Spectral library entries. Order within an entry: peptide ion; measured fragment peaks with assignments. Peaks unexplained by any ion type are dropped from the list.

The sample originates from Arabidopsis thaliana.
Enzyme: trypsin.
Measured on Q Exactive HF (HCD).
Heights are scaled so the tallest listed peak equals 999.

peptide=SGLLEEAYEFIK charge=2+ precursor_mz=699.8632
120.081 508 immonium F
129.102 460 y1-H2O
130.086 113 y1-NH3
136.076 111 immonium Y
147.113 162 y1
215.138 136 internal-LE-CO
243.134 170 internal-LE
258.145 999 b3
371.226 107 b4
407.266 161 y3
536.314 100 y4
899.448 442 y7
1028.486 698 y8
1141.568 437 y9
Match confidence: 0.99